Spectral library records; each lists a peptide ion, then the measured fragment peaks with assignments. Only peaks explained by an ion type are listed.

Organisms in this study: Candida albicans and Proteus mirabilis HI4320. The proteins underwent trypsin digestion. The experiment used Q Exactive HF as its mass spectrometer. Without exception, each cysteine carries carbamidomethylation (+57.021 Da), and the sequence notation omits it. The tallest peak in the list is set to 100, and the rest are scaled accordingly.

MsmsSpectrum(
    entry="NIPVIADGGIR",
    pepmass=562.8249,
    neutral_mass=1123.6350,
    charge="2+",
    mz_values=np.array([200.140, 402.246, 169.134, 701.394, 897.515, 197.129, 588.310, 185.165, 800.462, 175.119, 517.271, 228.135, 171.113, 310.213, 325.188, 213.159, 385.221, 143.118]),
    intensity_values=np.array([100, 86, 85, 83, 74, 53, 40, 27, 21, 19, 15, 14, 11, 10, 7, 6, 6, 5]),
    ann=["a2", "y4", "internal PV-CO", "y7", "y9", "internal PV", "y6", "internal VI-CO", "y8", "y1", "y5", "b2", "internal GI", "internal IPV", "b3", "internal VI", "y4-NH3", "internal GI-CO"]
)
Confidence: almost certain, 99%

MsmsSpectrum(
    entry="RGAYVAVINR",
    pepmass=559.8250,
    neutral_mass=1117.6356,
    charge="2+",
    mz_values=np.array([175.119, 136.076, 717.406, 618.342, 689.411, 962.541, 272.135, 572.358, 197.103, 158.092, 700.376, 601.308, 157.108, 830.486, 547.297, 129.066, 551.309, 671.418, 945.524, 235.107, 944.532, 802.490, 905.531]),
    intensity_values=np.array([100, 64, 52, 48, 38, 37, 27, 26, 23, 22, 21, 20, 20, 17, 17, 16, 15, 14, 14, 14, 14, 13, 12]),
    ann=["y1", "imm Y", "b7", "b6", "a7", "y9", "y2-NH3", "y5", "b2-NH3", "y1-NH3", "b7-NH3", "b6-NH3", "y1-H2O", "b8", "b5", "internal GA", "prec-NH3++", "y6", "y9-NH3", "internal AY", "b9", "a8", "y8"]
)
Confidence: almost certain, 99%

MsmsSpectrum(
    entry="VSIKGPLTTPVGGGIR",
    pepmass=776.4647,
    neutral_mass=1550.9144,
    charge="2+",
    mz_values=np.array([1124.639, 1067.615, 655.388, 175.119, 756.428, 187.107, 857.482, 242.187, 288.202, 282.182, 485.307, 1252.736, 467.295, 155.081, 459.271]),
    intensity_values=np.array([100, 48, 31, 27, 24, 23, 21, 19, 17, 16, 13, 13, 9, 8, 8]),
    ann=["y12", "y11", "y7", "y1", "y8", "b2", "y9", "internal IK", "y2", "b3-H2O", "b5", "y13", "b5-H2O", "internal GP", "y5"]
)
Confidence: almost certain, 99%